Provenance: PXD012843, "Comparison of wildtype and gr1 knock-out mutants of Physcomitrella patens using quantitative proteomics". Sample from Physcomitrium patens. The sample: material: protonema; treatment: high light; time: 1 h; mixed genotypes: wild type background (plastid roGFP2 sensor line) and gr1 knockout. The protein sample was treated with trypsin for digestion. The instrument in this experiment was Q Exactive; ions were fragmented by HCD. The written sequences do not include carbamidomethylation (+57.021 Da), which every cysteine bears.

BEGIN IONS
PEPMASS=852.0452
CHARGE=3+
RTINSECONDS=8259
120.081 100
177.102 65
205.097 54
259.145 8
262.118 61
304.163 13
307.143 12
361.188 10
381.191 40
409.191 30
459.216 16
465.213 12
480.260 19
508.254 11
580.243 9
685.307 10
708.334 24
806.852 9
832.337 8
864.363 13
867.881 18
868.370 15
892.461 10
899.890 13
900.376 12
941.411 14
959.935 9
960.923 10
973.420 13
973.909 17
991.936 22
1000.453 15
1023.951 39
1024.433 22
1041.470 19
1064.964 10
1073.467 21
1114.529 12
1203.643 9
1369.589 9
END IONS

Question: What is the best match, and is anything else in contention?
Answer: GFGFVTFADENSM(ox)NEAIKDM(ox)NGK - 99%

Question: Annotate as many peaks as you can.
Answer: 465.213 y4; 580.243 y5; 708.334 y6; 892.461 y8; 1369.589 y12; 685.307 y12^2+; 806.852 y14^2+; 864.363 y15^2+; 899.890 y16^2+; 973.420 y17^2+; 1023.951 y18^2+; 1073.467 y19^2+; 205.097 b2; 262.118 b3; 409.191 b4; 508.254 b5; 867.881 y16-64^2+; 991.936 y18-64^2+; 1041.470 y19-64^2+; 1064.964 y19-17^2+; 177.102 a2; 381.191 a4; 480.260 a5; 304.163 GFV internal; 120.081 imm F

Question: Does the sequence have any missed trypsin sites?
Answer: The peptide has 1, after K18.

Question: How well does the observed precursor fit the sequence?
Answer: Taking 852.0457 as the calculated m/z, the error equals -0.6 ppm.